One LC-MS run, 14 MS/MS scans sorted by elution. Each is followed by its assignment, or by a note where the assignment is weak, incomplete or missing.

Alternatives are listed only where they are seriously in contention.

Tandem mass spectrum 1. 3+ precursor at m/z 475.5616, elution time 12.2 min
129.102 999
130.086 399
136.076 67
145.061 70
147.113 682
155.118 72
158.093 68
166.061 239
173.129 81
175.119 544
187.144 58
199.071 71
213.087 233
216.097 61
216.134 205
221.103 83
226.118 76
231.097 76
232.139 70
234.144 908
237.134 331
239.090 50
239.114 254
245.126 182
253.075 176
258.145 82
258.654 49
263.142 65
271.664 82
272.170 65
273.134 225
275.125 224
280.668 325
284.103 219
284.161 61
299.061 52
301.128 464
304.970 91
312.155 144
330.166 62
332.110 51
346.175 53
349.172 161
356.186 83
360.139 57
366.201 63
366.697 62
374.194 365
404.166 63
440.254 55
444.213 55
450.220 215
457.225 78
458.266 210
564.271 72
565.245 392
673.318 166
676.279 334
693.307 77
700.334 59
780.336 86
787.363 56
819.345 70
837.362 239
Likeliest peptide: VHHTLGSQDTDSK
How sure: confident
Close rivals: none
Interpreted peaks:
- 129.10: y1-H2O
- 130.09: y1-NH3
- 145.06: int. GS
- 147.11: y1
- 216.10: int. SQ
- 216.13: y2-H2O
- 221.10: int. HT-H2O
- 234.14: y2
- 237.13: b2
- 239.11: int. HT
- 258.15: int. LGS
- 275.13: int. HH
- 332.11: int. DTD
- 349.17: y3
- 356.19: b3-H2O
- 366.70: b7^2+
- 374.19: b3
- 450.22: y4
- 457.23: b4-H2O
- 565.25: y5
- 676.28: y6-NH3
- 693.31: y6
- 780.34: y7
- 819.35: y8-H2O
- 837.36: y8

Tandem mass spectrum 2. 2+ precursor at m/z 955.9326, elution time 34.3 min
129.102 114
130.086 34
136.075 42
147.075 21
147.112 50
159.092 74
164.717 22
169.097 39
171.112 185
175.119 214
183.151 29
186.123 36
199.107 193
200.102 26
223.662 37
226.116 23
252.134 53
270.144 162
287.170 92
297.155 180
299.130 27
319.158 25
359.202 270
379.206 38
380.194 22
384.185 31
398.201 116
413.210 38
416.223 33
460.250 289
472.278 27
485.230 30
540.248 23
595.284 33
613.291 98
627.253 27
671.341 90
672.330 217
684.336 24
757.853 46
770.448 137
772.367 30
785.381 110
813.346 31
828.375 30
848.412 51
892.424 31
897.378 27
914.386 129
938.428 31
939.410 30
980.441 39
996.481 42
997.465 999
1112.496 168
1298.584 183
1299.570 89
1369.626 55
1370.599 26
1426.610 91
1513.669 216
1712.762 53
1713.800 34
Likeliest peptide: TPAQSGAWDPN[Deamidated]NPNTPSR
How sure: possible
Close rivals: TPAQSGAWDPNNPN[Deamidated]TPSR (unlikely)
Interpreted peaks under the best match:
- 159.09: imm. W
- 169.10: int. PA
- 171.11: a2
- 175.12: y1
- 199.11: b2
- 200.10: int. AQ
- 252.13: b3-H2O
- 270.14: b3
- 297.16: int. PAQ
- 359.20: y3
- 380.19: b4-H2O
- 384.19: int. PAQS
- 398.20: b4
- 460.25: y4
- 485.23: b5
- 595.28: b7-H2O
- 613.29: b7
- 671.34: y6
- 785.38: y7
- 897.38: b9-NH3
- 914.39: b9
- 980.44: y9-NH3
- 997.47: y9
- 1112.50: y10
- 1298.58: y11
- 1369.63: y12
- 1426.61: y13
- 1513.67: y14
- 1712.76: y16

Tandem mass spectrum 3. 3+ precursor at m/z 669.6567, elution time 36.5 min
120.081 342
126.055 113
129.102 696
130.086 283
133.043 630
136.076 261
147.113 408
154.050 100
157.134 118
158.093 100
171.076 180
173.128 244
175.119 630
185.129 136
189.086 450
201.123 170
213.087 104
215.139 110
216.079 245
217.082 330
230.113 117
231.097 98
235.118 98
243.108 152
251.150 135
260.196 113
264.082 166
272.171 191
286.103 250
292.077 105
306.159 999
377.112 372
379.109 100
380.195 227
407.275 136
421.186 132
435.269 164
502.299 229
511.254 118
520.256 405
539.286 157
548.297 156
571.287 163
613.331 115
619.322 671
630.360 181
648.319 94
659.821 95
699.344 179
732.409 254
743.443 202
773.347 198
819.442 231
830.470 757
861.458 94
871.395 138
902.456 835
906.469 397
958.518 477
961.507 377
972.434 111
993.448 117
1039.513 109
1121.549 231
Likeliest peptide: KAGGQEQN[Deamidated]GTQSSIVVDMR as its M+1 isotope
How sure: probable
Close rivals: none
Interpreted peaks:
- 120.08: b3-H2O^2+
- 158.09: y1-NH3
- 175.12: y1
- 243.11: int. GGQ
- 306.16: y2
- 421.19: y3
- 520.26: y4
- 571.29: b6
- 619.32: y5
- 699.34: b7
- 732.41: y6
- 819.44: y7
- 871.40: b9
- 906.47: y8
- 972.43: b10

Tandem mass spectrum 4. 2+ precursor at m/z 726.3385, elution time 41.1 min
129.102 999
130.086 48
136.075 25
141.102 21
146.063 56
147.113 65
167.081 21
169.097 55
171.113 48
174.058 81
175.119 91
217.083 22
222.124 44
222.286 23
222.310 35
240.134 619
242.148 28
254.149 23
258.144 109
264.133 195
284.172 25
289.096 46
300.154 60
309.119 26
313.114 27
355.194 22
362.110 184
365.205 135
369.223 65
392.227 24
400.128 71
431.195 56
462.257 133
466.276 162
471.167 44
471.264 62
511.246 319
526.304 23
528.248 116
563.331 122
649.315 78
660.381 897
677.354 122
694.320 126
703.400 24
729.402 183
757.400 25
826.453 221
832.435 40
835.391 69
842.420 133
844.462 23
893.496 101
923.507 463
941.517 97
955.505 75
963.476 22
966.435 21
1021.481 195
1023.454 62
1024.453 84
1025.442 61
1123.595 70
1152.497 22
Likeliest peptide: QC[Carbamidomethyl]QAMEAGLSEVK as its M+1 isotope
How sure: likely
Close rivals: none
Interpreted peaks:
- 129.10: y1-H2O
- 130.09: y1-NH3
- 147.11: y1
- 289.10: b2
- 400.13: b3-NH3
- 462.26: y4
- 471.17: b4-NH3
- 703.40: y7
- 832.44: y8
- 963.48: y9

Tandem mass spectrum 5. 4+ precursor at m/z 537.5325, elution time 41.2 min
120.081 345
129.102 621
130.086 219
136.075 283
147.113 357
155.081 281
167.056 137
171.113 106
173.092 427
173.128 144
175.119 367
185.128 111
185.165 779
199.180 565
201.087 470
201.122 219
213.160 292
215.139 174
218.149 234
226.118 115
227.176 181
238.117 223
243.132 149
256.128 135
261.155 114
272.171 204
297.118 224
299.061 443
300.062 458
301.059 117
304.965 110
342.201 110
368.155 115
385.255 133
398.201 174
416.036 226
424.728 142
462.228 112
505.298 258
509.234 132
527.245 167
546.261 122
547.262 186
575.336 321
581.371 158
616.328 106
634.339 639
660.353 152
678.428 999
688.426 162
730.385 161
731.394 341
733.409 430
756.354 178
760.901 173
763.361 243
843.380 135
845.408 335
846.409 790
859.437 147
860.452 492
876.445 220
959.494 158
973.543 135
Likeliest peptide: AEAPGTVSSAAEGPKDPPVLPR as its M+1 isotope
How sure: probable
Close rivals: none
Interpreted peaks:
- 173.09: a2
- 175.12: y1
- 201.09: b2
- 272.17: y2
- 385.26: y3
- 509.23: b6-H2O
- 527.25: b6
- 581.37: y5
- 678.43: y6
- 760.90: y15^2+

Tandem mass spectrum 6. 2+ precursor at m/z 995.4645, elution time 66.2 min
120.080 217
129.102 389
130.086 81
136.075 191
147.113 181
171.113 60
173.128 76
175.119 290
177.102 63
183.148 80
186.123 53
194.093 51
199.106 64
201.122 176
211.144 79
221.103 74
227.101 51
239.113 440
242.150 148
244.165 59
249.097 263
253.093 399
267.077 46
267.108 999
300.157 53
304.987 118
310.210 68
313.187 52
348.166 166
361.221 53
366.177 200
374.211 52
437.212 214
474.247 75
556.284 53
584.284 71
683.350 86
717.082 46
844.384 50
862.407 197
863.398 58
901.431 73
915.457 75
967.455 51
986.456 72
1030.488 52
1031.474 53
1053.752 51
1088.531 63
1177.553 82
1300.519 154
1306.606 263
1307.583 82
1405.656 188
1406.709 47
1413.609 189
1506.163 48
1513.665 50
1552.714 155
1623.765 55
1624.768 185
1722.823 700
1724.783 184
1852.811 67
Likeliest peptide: HDIAFVEFDNEVQAGAAR as its M+1 isotope
How sure: likely
Close rivals: none
Interpreted peaks:
- 120.08: imm. F
- 175.12: y1
- 253.09: b2
- 348.17: b3-H2O
- 366.18: b3
- 374.21: y4
- 437.21: b4
- 556.28: y6-NH3
- 584.28: b5
- 683.35: b6
- 863.40: b16-H2O^2+
- 915.46: y9
- 986.46: parent-NH3^2+
- 1030.49: y10
- 1177.55: y11
- 1306.61: y12
- 1405.66: y13
- 1552.71: y14
- 1623.77: y15
- 1624.77: y15 isotope

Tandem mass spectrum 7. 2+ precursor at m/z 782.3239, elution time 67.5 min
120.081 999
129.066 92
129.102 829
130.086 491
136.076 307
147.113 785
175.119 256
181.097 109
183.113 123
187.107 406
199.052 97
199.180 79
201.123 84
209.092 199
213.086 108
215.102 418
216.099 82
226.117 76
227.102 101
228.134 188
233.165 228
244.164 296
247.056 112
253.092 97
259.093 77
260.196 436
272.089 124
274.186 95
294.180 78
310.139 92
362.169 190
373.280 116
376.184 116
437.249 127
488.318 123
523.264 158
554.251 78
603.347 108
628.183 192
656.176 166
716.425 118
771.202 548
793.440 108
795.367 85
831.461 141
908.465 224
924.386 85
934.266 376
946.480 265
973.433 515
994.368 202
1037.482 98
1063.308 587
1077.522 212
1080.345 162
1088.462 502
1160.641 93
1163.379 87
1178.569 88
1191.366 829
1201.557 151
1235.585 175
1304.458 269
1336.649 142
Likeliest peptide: C[Pyro-carbamidomethyl]MEDHDYEQLLK
How sure: likely
Close rivals: none
Interpreted peaks:
- 129.10: y1-H2O
- 130.09: y1-NH3
- 136.08: imm. Y
- 147.11: y1
- 247.06: a2
- 260.20: y2
- 373.28: y3
- 523.26: y8^2+
- 628.18: a5
- 656.18: b5
- 771.20: b6
- 793.44: y6
- 908.47: y7
- 934.27: b7
- 1063.31: b8
- 1163.38: a9
- 1191.37: b9
- 1304.46: b10

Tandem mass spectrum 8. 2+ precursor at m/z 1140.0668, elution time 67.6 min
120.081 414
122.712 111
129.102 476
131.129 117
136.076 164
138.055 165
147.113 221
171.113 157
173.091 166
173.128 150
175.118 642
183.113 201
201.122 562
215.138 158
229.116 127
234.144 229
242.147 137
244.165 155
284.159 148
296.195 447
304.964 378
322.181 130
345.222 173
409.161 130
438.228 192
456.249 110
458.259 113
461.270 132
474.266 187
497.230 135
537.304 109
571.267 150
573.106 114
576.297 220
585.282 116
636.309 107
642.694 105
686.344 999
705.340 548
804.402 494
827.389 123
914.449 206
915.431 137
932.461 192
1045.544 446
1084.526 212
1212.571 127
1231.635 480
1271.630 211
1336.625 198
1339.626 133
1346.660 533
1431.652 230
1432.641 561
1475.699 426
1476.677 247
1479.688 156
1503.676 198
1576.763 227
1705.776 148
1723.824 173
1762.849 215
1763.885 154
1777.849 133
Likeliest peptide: VTLSTAETEN[Deamidated]SVLQVEDNLSK as its M+1 isotope
How sure: probable
Close rivals: none
Interpreted peaks:
- 129.10: y1-H2O
- 147.11: y1
- 173.13: a2
- 183.11: b2-H2O
- 201.12: b2
- 234.14: y2
- 296.20: b3-H2O
- 461.27: y4
- 576.30: y5
- 705.34: y6
- 804.40: y7
- 914.45: b9-H2O
- 915.43: y8-NH3
- 932.46: b9
- 1045.54: y9
- 1231.64: y11
- 1346.66: b13
- 1475.70: y13
- 1576.76: y14

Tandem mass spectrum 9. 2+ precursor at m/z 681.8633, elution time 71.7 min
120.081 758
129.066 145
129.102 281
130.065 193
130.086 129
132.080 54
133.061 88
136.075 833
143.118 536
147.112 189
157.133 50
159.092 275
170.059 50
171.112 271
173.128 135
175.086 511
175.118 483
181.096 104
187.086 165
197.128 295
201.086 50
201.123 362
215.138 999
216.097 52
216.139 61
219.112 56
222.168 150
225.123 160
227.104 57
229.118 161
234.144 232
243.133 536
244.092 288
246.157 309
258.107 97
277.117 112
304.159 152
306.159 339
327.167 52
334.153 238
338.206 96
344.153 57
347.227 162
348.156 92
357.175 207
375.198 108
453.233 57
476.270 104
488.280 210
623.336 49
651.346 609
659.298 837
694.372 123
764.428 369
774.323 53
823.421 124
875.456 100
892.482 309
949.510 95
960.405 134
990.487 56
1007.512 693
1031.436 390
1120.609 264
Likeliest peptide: ELIN[Deamidated]QIYLEAR
How sure: confident
Close rivals: none
Interpreted peaks:
- 136.08: imm. Y
- 175.12: y1
- 201.09: int. EA
- 201.12: int. IN[Deamidated]-CO
- 215.14: a2
- 216.10: int. N[Deamidated]Q-CO
- 225.12: b2-H2O
- 229.12: int. IN[Deamidated]
- 243.13: b2
- 244.09: int. N[Deamidated]Q
- 246.16: y2
- 338.21: b3-H2O
- 357.18: int. IN[Deamidated]Q
- 375.20: y3
- 453.23: b4-H2O
- 488.28: y4
- 651.35: y5
- 694.37: b6-H2O
- 764.43: y6
- 875.46: b7
- 892.48: y7
- 990.49: y8-NH3
- 1007.51: y8
- 1120.61: y9

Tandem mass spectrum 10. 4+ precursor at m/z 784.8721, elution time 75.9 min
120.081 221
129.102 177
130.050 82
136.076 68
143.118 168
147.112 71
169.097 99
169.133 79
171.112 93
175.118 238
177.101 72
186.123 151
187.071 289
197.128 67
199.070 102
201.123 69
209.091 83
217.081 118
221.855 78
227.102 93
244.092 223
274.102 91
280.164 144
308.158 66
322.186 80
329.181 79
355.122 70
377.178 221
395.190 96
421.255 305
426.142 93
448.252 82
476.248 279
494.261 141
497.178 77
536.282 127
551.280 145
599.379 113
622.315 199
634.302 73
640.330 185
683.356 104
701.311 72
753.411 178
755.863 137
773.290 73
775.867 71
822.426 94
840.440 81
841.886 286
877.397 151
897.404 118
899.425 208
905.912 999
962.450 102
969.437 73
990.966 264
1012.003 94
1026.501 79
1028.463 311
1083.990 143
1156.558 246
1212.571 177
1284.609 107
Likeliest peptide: EPVSVGALSEGEGLGADGPEQKEDTFDVFR as its M+1 isotope
How sure: confident
Close rivals: none
Interpreted peaks:
- 120.08: imm. F
- 143.12: int. GL-CO
- 169.13: int. PV-CO
- 171.11: int. GL
- 175.12: y1
- 187.07: int. EG
- 197.13: int. PV
- 199.07: int. SE-H2O
- 201.12: int. LS
- 209.09: b2-H2O
- 217.08: int. SE
- 227.10: b2
- 244.09: int. GEG
- 274.10: int. SEG
- 308.16: b3-H2O
- 322.19: y2
- 329.18: int. GALS
- 395.19: b4-H2O
- 421.26: y3
- 494.26: b5-H2O
- 536.28: y4
- 551.28: b6-H2O
- 622.32: b7-H2O
- 634.30: y10-NH3^2+
- 640.33: b7
- 683.36: y5
- 753.41: b8
- 755.86: y12^2+
- 775.87: y13-NH3^2+
- 822.43: b9-H2O
- 840.44: b9
- 841.89: y14^2+
- 877.40: y15^2+
- 897.40: y16-NH3^2+
- 899.43: y7
- 905.91: y16^2+
- 962.45: y17^2+
- 990.97: y18^2+
- 1026.50: b11
- 1028.46: y8
- 1083.99: y20^2+
- 1156.56: y9
- 1212.57: b13
- 1284.61: y10

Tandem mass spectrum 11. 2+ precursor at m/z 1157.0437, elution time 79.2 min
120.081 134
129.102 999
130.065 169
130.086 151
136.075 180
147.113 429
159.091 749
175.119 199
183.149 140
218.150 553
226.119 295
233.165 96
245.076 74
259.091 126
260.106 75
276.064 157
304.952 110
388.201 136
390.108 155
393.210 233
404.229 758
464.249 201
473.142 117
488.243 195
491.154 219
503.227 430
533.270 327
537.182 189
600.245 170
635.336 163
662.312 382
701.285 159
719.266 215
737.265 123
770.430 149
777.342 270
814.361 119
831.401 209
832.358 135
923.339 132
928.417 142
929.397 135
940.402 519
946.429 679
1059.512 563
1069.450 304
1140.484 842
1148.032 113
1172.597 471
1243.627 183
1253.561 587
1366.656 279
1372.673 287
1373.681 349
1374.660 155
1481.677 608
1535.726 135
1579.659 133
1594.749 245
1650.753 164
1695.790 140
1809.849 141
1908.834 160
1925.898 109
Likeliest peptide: KVC[Carbamidomethyl]DNTLDIIAEYDEEWAK as its M+1 isotope
How sure: confident
Close rivals: none
Interpreted peaks:
- 129.10: y1-H2O
- 130.09: y1-NH3
- 136.08: imm. Y
- 147.11: y1
- 159.09: imm. W
- 218.15: y2
- 245.08: int. DE
- 259.09: int. EE
- 260.11: int. VC[Carbamidomethyl]
- 276.06: int. C[Carbamidomethyl]D
- 388.20: b3
- 390.11: int. C[Carbamidomethyl]DN
- 404.23: y3
- 491.15: int. C[Carbamidomethyl]DNT
- 503.23: b4
- 533.27: y4
- 537.18: int. EYDE
- 600.25: b5-NH3
- 662.31: y5
- 701.29: b6-NH3
- 777.34: y6
- 831.40: b7
- 928.42: b8-H2O
- 929.40: b8-NH3
- 940.40: y7
- 946.43: b8
- 1059.51: b9
- 1069.45: y8
- 1140.48: y9
- 1148.03: parent-NH3^2+
- 1172.60: b10
- 1243.63: b11
- 1253.56: y10
- 1366.66: y11
- 1372.67: b12
- 1373.68: b12 isotope
- 1481.68: y12
- 1535.73: b13
- 1594.75: y13
- 1650.75: b14
- 1695.79: y14
- 1809.85: y15
- 1908.83: b16

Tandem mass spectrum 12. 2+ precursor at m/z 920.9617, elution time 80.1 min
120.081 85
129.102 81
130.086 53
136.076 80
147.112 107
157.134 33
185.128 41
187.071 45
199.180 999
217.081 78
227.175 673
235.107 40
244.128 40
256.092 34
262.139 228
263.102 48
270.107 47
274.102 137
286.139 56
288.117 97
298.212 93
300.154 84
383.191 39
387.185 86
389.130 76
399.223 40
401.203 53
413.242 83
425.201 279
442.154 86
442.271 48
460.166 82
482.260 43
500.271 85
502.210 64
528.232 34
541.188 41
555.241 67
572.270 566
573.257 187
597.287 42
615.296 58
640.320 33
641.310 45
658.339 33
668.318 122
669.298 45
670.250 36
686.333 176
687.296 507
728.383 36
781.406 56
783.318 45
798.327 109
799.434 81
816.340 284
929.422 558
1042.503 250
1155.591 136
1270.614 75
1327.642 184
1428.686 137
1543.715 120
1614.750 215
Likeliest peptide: LLADTGDLILEN[Deamidated]FYDK
How sure: confident
Close rivals: none
Interpreted peaks:
- 120.08: imm. F
- 129.10: y1-H2O
- 130.09: y1-NH3
- 136.08: imm. Y
- 147.11: y1
- 157.13: int. LA-CO
- 185.13: int. LA
- 187.07: int. AD
- 199.18: a2
- 217.08: int. DT
- 227.18: b2
- 235.11: int. N[Deamidated]F-CO
- 244.13: y2-H2O
- 256.09: int. DTG-H2O
- 262.14: y2
- 263.10: int. N[Deamidated]F
- 270.11: int. ADT-H2O
- 274.10: int. DTG
- 286.14: int. GDL
- 288.12: int. ADT
- 298.21: b3
- 300.15: int. LAD
- 387.19: int. TGDL
- 389.13: int. DTGD
- 399.22: int. GDLI
- 401.20: int. LADT
- 413.24: b4
- 425.20: y3
- 541.19: int. N[Deamidated]FYD
- 555.24: y4-NH3
- 572.27: y4
- 658.34: a7
- 668.32: b7-H2O
- 686.33: b7
- 687.30: y5
- 781.41: b8-H2O
- 798.33: y6-H2O
- 816.34: y6
- 929.42: y7
- 1042.50: y8
- 1155.59: y9
- 1270.61: y10
- 1327.64: y11
- 1428.69: y12
- 1543.72: y13
- 1614.75: y14

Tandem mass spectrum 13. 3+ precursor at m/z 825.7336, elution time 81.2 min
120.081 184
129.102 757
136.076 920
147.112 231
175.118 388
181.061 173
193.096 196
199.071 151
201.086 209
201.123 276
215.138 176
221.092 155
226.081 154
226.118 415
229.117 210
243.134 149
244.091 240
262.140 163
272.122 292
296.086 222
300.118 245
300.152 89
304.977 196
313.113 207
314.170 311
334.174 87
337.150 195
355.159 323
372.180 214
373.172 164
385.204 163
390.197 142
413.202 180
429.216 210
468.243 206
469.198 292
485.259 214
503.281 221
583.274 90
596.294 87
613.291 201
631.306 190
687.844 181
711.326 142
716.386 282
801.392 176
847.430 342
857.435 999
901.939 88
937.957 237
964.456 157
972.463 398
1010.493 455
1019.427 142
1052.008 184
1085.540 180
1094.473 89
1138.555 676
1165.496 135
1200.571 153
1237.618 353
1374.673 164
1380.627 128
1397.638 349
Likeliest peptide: EN[Deamidated]KDLAEVAEHVQYMAEVIER as its M+1 isotope
How sure: possible
Close rivals: ENKDLAEVAEHVQYMAEVIER as its M+2 isotope (possible)
Interpreted peaks under the best match:
- 136.08: imm. Y
- 175.12: y1
- 300.15: int. DLA
- 314.17: y5-H2O^2+
- 355.16: b3-H2O
- 373.17: b3
- 583.27: b5-H2O
- 687.84: y11^2+
- 716.39: y6
- 847.43: y7
- 901.94: y15^2+
- 1010.49: y8
- 1138.56: y9
- 1237.62: y10
- 1374.67: y11

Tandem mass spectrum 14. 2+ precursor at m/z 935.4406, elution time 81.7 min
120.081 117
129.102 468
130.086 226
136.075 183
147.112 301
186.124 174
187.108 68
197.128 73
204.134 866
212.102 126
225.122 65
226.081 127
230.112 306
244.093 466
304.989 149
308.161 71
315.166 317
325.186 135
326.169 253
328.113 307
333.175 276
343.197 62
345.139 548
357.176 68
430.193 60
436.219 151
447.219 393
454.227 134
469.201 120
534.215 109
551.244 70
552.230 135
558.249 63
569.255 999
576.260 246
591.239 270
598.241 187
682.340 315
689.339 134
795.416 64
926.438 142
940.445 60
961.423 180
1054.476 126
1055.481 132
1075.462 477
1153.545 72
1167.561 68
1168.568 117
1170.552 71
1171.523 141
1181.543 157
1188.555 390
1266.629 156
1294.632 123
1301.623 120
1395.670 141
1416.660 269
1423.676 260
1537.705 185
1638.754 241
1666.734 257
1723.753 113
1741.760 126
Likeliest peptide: DNRKSELNSLLEGGEGK + an aluminium ion in place of three protons (+23.958 Da) (site open)
How sure: possible
Close rivals: none
Interpreted peaks:
- 129.10: y1-H2O
- 130.09: y1-NH3
- 147.11: y1
- 186.12: y2-H2O
- 187.11: y2-NH3
- 204.13: y2
- 226.08: int. EGG-H2O
- 244.09: int. EGG
- 315.17: y3-H2O
- 333.18: y3
- 357.18: int. ELN
- 430.19: y5-NH3
- 447.22: y5
- 558.25: y6-H2O
- 576.26: y6
- 689.34: y7
- 926.44: parent-H2O^2+
- 1153.55: a10
- 1181.54: b10
- 1266.63: a11
- 1294.63: b11
- 1395.67: a12
- 1423.68: b12
- 1537.71: b14
- 1638.75: a15
- 1666.73: b15
- 1723.75: b16

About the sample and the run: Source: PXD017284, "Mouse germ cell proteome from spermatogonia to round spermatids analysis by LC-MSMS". The analysed material came from Mus musculus. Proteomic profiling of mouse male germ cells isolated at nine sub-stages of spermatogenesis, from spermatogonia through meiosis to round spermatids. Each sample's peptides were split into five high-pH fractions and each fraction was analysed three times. Conditions of this sample: material: male germ cells; time: round spermatids; fraction: fraction 1. The proteins had been digested by trypsin. Instrument used: Q Exactive HF. Fragmentation used: HCD.